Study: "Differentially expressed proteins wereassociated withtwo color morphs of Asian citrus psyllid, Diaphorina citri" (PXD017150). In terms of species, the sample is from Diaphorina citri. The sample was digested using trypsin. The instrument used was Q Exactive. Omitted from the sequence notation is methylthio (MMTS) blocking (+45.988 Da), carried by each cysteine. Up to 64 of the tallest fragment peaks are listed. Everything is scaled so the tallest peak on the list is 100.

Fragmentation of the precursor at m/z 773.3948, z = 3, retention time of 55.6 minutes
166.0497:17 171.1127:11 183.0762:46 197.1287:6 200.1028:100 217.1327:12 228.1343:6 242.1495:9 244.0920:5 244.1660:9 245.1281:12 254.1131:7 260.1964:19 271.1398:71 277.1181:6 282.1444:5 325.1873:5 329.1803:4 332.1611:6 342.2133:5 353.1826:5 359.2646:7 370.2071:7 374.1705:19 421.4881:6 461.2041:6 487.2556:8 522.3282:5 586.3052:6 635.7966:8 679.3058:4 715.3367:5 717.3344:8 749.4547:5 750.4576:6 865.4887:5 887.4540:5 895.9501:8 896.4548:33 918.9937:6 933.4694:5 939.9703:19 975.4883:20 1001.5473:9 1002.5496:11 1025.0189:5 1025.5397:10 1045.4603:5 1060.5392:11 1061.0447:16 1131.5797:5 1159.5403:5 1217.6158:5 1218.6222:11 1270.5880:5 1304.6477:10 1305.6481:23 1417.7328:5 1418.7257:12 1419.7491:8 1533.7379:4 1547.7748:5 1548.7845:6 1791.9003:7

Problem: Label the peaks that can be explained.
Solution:
ion	m/z
y2 +IK	260.1964
y3 +V	359.2646
y4 +Y	522.3282
y6 +LN	749.4547
y8 +HD	1001.5473
y10 +SE	1217.6158
y11 +S	1304.6477
y12 +L	1417.7328
y15++ +PFE	895.9501
b2 +AQ	200.1028
b3 +A	271.1398
b4 +V	370.2071
b2-NH3	183.0762
b3-NH3	254.1131
b4-NH3	353.1826
a4	342.2133
int(AV)	171.1127
int(PF-CO)	217.1327
int(LN)	228.1343
int(AVA)	242.1495
int(PF)	245.1281
int(FE)	277.1181
int(AVAS)	329.1803
int(SPF)	332.1611
int(PFE)	374.1705
int(SPFE)	461.2041
int(PFEL)	487.2556
y8 13C	1002.5496

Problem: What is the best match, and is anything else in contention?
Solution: AQAVASPFELSSEHDLNYVIK (99%)

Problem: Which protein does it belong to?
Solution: PDZ and LIM domain protein 3 isoform X1 (LOC103517780, A0A1S3DG36), residues 146 to 166.

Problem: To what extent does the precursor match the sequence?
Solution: That is an error of +1.5 ppm, since the calculated m/z is 773.3936.

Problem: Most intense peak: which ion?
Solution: Ion: b2. m/z: 200.1028. Corresponds to the first 2 residues (AQ), charge 1+.

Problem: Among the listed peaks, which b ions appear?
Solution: b2, b3 and b4.